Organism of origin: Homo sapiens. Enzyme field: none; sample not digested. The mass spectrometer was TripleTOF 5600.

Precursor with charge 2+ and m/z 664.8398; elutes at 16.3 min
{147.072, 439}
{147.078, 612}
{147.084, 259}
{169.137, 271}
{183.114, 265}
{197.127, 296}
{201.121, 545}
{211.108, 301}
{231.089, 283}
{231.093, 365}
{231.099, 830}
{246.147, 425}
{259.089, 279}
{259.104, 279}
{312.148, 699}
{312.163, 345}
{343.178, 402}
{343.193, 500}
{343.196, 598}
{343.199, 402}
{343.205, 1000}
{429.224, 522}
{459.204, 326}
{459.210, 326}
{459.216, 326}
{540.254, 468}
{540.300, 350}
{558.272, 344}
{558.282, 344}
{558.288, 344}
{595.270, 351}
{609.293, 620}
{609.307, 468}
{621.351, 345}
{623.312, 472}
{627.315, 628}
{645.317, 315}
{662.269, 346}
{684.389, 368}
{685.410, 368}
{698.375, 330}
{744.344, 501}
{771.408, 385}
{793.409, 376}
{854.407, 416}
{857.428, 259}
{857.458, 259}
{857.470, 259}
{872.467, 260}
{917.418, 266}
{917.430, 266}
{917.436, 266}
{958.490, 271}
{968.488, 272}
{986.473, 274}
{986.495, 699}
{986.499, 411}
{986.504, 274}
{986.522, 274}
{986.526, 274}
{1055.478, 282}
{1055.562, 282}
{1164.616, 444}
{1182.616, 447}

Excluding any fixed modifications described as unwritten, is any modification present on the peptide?
Modifications to report: none.

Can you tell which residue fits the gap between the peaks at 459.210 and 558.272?
Delta = 99.062; match: valine (V) (residue mass 99.068).

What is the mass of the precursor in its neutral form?
The calculation (m/z − 1.00728) × 2 returns 1327.665 Da.

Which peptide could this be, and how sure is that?
EVTEVSVGANPVQ (confidence 99%)

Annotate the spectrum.
y(1) (147.08) | y(2) (246.15) | y(3) (343.20) | y(7) (684.39) | y(8) (771.41) | b(4) (459.21) | b(5) (558.27) | b(6) (645.32) | b(9) (872.47) | b(10) (986.47) | b(12) (1182.62) | b(2)-18 (211.11) | b(3)-18 (312.15) | b(5)-18 (540.25) | b(6)-18 (627.32) | b(9)-18 (854.41) | b(10)-18 (968.49) | b(12)-18 (1164.62) | a(2) (201.12) | a(10) (958.49)